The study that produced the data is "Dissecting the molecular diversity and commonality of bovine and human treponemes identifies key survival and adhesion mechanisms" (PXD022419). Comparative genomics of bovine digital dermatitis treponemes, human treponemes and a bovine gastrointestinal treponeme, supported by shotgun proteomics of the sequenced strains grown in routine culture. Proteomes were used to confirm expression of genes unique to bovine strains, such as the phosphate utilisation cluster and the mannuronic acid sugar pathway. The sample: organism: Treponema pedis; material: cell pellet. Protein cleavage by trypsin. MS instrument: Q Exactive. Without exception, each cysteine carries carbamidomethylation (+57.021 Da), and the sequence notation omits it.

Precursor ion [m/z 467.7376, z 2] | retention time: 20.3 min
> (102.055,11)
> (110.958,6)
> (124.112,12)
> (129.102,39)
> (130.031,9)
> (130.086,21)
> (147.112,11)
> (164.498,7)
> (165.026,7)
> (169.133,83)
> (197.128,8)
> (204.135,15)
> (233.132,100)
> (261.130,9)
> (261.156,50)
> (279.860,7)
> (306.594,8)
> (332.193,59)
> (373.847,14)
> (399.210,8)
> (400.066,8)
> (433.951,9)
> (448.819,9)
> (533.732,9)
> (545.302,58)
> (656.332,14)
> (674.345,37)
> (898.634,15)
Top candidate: M(ox)IEGGVAGGK 99%
Molecular formula: C38H67N11O14S | Calculated monoisotopic mass: 933.4590 Da | Mass error: +1.8 ppm | Intensity explained: 67% | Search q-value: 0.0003 | From protein: Putative K(+)-stimulated pyrophosphate-energized sodium pump (hppA, S6A377) | Protein positions: 658-667 | Measured neutral mass: 933.461 Da | Order not fixed by the main ion series: M1-I2, G4-V6
Peaks accounted for:
immonium E: 102.055
y1-H2O: 129.102
y1-NH3: 130.086
y1: 147.112
b2-CH4SO: 197.128
y2: 204.135
a2: 233.132
b2: 261.130
y3: 261.156
y4: 332.193
y7: 545.302
y8-H2O: 656.332
y8: 674.345